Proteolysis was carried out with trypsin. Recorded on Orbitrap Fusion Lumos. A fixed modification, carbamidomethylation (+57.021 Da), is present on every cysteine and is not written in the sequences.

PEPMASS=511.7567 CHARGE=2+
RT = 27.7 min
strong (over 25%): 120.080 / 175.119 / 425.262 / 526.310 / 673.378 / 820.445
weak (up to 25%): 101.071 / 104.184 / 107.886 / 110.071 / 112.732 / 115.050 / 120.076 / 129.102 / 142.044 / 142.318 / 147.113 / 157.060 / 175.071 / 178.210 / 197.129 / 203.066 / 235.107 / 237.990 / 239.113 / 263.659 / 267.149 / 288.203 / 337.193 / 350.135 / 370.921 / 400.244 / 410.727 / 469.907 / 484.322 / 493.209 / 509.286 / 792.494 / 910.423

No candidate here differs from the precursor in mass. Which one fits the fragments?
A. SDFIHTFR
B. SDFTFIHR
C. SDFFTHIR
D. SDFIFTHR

C (SDFFTHIR).

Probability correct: 0.99
Identified fragments: 110.071 (H immonium); 120.080 (F immonium); 175.071 (a2); 175.119 (y1); 203.066 (b2); 239.113 (internal TH); 263.659 (y4(2+)); 288.203 (y2); 337.193 (y5(2+)); 350.135 (b3); 410.727 (y6(2+)); 425.262 (y3); 509.286 (y4-NH3); 526.310 (y4); 673.378 (y5); 820.445 (y6)